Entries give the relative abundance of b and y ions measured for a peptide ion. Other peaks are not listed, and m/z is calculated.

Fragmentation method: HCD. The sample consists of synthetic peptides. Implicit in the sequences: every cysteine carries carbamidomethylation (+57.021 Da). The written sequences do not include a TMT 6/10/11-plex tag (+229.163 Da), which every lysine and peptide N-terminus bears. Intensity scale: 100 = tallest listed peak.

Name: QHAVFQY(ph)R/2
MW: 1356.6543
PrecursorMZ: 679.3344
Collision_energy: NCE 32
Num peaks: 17
175.119 62 y1
333.200 8 b4^2+
358.229 100 b1
418.149 10 y2
470.764 14 b6^2+
495.288 40 b2
500.724 13 y7^2+
546.207 8 y3
566.325 48 b3
665.393 48 b4
693.276 35 y4
792.344 23 y5
812.462 18 b5
863.381 38 y6
940.520 10 b6
1000.440 54 y7
1183.550 13 b7

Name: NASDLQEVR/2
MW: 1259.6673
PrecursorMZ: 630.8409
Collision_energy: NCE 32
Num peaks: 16
175.119 40 y1
274.187 86 y2
344.213 18 b1
403.230 2 y3
415.250 11 b2
502.282 7 b3
531.289 3 y4
617.309 100 b4
644.373 79 y5
730.393 21 b5
759.400 4 y6
846.432 9 y7
858.452 22 b6
917.469 14 y8
987.494 57 b7
1086.563 13 b8

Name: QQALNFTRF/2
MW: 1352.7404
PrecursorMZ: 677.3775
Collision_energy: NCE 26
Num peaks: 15
166.086 7 y1
358.229 50 b1
423.235 8 y3
486.287 24 b2
557.324 26 b3
570.303 9 y4
594.838 100 b8^2+
670.409 51 b4
684.346 19 y5
784.451 51 b5
797.430 14 y6
868.468 29 y7
931.520 35 b6
996.526 66 y8
1032.568 24 b7

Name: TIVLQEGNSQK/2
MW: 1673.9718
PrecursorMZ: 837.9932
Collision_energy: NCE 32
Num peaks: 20
331.218 63 b1
376.276 41 y1
444.302 83 b2
504.334 17 y2
543.370 100 b3
591.366 23 y3
656.454 56 b4
705.409 11 y4
762.431 57 y5
784.513 36 b5
891.473 41 y6
913.556 28 b6
970.577 6 b7
1019.532 39 y7
1084.620 9 b8
1132.616 51 y8
1171.652 6 b9
1231.684 32 y9
1299.711 6 b10
1344.768 14 y10

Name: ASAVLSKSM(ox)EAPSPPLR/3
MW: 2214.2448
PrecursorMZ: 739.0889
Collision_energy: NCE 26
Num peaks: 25
175.119 88 y1
288.203 2 y2
301.207 52 b1
385.256 7 y3
388.239 30 b2
459.276 53 b3
482.309 60 y4
558.345 100 b4
569.341 7 y5
601.879 38 b8^2+
666.393 78 y6
671.429 42 b5
675.397 9 b9^2+
737.430 94 y7
739.918 93 b10^2+
758.461 22 b6
772.919 5 y12^2+
775.437 37 b11^2+
829.461 7 y13^2+
866.473 27 y8
867.479 44 b13^2+
878.995 3 y14^2+
958.030 10 y16^2+
1021.074 11 b16^2+
1100.541 5 y10

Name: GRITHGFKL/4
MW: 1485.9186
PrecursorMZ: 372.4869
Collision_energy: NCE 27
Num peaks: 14
132.102 8 y1
222.150 2 b2^2+
265.499 29 b5^3+
284.506 18 b6^3+
329.216 6 b4^2+
333.529 10 b7^3+
397.745 19 b5^2+
426.256 100 b6^2+
443.293 25 b2
452.615 33 b8^3+
489.360 48 y2
499.790 5 b7^2+
636.428 5 y3
693.450 3 y4

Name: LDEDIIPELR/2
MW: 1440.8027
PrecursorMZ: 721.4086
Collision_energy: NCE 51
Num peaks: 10
175.119 62 y1
288.203 42 y2
343.254 13 b1
458.281 32 b2
514.298 12 y4
587.324 15 b3
627.382 2 y5
702.351 100 b4
740.466 5 y6
815.435 6 b5

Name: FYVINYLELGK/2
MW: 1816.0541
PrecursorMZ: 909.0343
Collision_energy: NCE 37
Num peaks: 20
376.276 49 y1
377.239 74 b1
433.297 57 y2
540.302 100 b2
546.381 51 y3
639.370 97 b3
675.424 32 y4
752.454 49 b4
788.508 32 y5
866.497 54 b5
951.571 28 y6
1029.561 32 b6
1065.614 42 y7
1142.645 16 b7
1178.698 33 y8
1271.687 26 b8
1277.767 16 y9
1384.771 9 b9
1440.830 16 y10
1441.793 12 b10

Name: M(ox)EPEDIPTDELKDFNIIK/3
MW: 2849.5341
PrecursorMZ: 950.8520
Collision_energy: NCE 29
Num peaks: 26
376.276 53 y1
377.206 13 b1
489.360 27 y2
506.248 33 b2
602.444 7 y3
668.424 13 y7^2+
716.487 13 y4
724.966 27 y8^2+
789.487 73 y9^2+
847.000 7 y10^2+
847.370 53 b5
863.555 47 y5
936.987 7 b12^2+
946.051 47 y12^2+
960.455 20 b6
978.582 27 y6
994.500 20 b13^2+
1002.593 100 y13^2+
1060.106 7 y14^2+
1125.056 7 b15^2+
1173.154 80 y16^2+
1181.598 7 b16^2+
1237.675 20 y17^2+
1238.140 27 b17^2+
1273.582 13 b9
1335.840 7 y7

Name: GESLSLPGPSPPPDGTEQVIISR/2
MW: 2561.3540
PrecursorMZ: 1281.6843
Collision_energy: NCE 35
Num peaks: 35
175.119 6 y1
262.151 5 y2
287.192 3 b1
375.235 5 y3
416.234 11 b2
488.319 5 y4
503.266 19 b3
587.388 2 y5
607.822 1 y11^2+
616.350 29 b4
656.349 9 y12^2+
703.382 100 b5
704.875 10 y13^2+
715.446 10 y6
816.466 75 b6
844.489 2 y7
873.955 10 y17^2+
913.519 5 b7
930.497 2 y18^2+
945.536 2 y8
970.541 14 b8
1002.558 83 y9
1154.625 19 b10
1214.638 11 y11
1251.678 2 b11
1311.690 19 y12
1348.731 2 b12
1408.743 44 y13
1495.775 3 y14
1560.811 4 b14
1592.828 10 y15
1649.849 9 y16
1746.902 67 y17
1859.986 3 y18
1947.018 4 y19

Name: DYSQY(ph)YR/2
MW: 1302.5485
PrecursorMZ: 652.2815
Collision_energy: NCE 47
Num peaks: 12
175.119 100 y1
338.182 16 y2
345.197 87 b1
508.260 47 b2
581.212 9 y3
595.292 50 b3
709.271 4 y4
723.351 39 b4
796.303 10 y5
959.366 21 y6
966.381 2 b5
1129.444 2 b6